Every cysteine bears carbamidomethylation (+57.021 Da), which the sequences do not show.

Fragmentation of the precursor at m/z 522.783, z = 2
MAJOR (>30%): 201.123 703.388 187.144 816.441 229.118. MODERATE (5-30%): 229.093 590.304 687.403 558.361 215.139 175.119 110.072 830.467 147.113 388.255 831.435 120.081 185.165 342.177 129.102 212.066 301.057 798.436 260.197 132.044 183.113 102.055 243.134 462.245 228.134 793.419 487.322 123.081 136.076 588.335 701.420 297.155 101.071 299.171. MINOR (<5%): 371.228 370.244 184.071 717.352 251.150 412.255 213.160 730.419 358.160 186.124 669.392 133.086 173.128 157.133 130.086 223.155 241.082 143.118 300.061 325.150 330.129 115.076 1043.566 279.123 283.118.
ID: DLEEAVQLK (high, 99%)
Molecular formula: C45H77N11O17; Monoisotopic mass: 1043.5499 Da; Share of listed intensity explained: 45%; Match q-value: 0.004
Ions assigned: imm. Q = 101.071; imm. E = 102.055; y1-H2O = 129.102; y1-NH3 = 130.086; y1 = 147.113; a2 = 201.123; b2 = 229.118; y2 = 260.197; internal AVQ = 299.171; internal EEA = 330.129; b3 = 358.160; y3-H2O = 370.244; y3-NH3 = 371.228; y3 = 388.255; internal AVQL = 412.255; y4 = 487.322; y5 = 558.361; y6-H2O = 669.392; y6 = 687.403; y7-H2O = 798.436; y7 = 816.441

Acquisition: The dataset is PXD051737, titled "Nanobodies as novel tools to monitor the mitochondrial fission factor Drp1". Organism(s): Homo sapiens. Conditions of this sample: strain: U2OS; material: cell lysate pull-down (bound fraction); extract: nanotrap immunoprecipitation. The digestion used trypsin. The instrument was Q Exactive HF. Note that fragments of known charge are reported as if singly charged.